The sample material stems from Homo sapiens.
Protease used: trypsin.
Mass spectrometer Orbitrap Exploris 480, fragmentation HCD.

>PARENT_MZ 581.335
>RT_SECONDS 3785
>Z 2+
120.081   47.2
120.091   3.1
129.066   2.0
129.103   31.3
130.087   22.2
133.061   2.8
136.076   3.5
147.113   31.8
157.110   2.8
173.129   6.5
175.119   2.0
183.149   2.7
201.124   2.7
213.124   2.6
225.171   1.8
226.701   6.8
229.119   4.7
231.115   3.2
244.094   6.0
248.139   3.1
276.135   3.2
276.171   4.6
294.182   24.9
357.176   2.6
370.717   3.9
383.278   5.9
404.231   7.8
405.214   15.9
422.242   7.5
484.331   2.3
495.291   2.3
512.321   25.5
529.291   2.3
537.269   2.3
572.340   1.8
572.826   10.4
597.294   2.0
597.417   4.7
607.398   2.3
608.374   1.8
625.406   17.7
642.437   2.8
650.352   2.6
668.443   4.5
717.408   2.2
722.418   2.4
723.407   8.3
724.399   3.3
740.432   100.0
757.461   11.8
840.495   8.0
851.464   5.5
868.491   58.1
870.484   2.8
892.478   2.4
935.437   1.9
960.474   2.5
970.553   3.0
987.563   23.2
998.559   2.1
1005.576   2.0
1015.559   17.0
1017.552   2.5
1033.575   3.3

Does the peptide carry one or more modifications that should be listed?
No modifications to list.

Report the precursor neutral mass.
1160.655 Da [(m/z − 1.00728) × 2].

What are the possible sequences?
{"RILELDQFK": 0.99}

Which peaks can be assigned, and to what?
{"147.113": "y1", "294.182": "y2", "422.242": "y3", "537.269": "y4", "650.352": "y5", "892.478": "y7", "383.278": "b3", "512.321": "b4", "625.406": "b5", "740.432": "b6", "370.717": "b6++", "868.491": "b7", "1015.559": "b8", "129.103": "y1-H2O", "130.087": "y1-NH3", "276.171": "y2-H2O", "404.231": "y3-H2O", "405.214": "y3-NH3", "987.563": "y8-H2O", "495.291": "b4-NH3", "607.398": "b5-H2O", "608.374": "b5-NH3", "722.418": "b6-H2O", "723.407": "b6-NH3", "851.464": "b7-NH3", "840.495": "a7", "572.826": "parent-NH3++", "201.124": "LD-CO internal", "229.119": "LD internal", "244.094": "DQ internal", "248.139": "QF-CO internal", "276.135": "QF internal", "357.176": "LDQ internal", "120.081": "imm. F"}

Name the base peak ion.
The signal at m/z 740.432 corresponds to b6, namely the first 6 residues (RILELD), charge 1+.

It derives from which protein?
X-ray repair cross-complementing protein 6 (XRCC6, P12956), residues 115 to 123.

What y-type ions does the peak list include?
y1, y2, y3, y4, y5 and y7.